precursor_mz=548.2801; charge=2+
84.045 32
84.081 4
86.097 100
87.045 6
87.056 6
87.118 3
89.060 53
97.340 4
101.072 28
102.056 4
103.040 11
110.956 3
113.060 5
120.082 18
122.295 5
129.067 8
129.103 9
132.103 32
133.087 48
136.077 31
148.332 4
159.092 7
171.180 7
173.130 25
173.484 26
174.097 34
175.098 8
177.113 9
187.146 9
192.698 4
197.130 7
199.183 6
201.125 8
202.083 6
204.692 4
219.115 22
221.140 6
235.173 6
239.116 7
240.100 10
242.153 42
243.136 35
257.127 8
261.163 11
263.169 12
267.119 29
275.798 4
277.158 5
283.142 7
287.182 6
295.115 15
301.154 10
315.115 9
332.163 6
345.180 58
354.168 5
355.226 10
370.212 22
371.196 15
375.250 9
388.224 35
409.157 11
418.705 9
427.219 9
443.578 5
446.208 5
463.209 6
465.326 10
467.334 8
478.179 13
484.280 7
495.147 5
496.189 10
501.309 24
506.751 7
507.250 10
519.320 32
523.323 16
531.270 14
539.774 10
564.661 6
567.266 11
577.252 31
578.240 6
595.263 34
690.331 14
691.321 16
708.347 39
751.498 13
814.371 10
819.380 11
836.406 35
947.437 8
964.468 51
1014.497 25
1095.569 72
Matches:
#1 YMNSVIQQL (prob. 99%)
Modifications: none
Chemical formula: C48H78N12O15S
Calculated mass: 1094.5430 Da
Error: +2.4 ppm
Share of listed intensity explained: 54%
Identified fragments:
- immonium Q-17, 84.045
- immonium L/I, 86.097
- immonium N, 87.056
- immonium Q, 101.072
- y1, 132.103
- immonium Y, 136.077
- y2-18, 242.153
- y2-17, 243.136
- a2, 267.119
- int NSV-18, 283.142
- b2, 295.115
- int NSV, 301.154
- y3-18, 370.212
- y3-17, 371.196
- y3, 388.224
- b3, 409.157
- b4-18, 478.179
- y4-17, 484.280
- b4, 496.189
- y4, 501.309
- precursor-17(2+), 539.774
- a5, 567.266
- b5-18, 577.252
- b5-17, 578.240
- b5, 595.263
- b6-18, 690.331
- b6-17, 691.321
- b6, 708.347
- b7-17, 819.380
- b7, 836.406
- b8-17, 947.437
- b8, 964.468
- precursor, 1095.569

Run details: Derived from Homo sapiens. Experimental condition: run type: fraction series; strain: SK-N-MC expressing HLA-A*02:01; material: cells; health: Ewing sarcoma; treatment: untreated; extract: HLA class I peptides (bb7.2 immunoprecipitation); fraction: 3. The workflow contained no protease digestion step. Run on Orbitrap Fusion.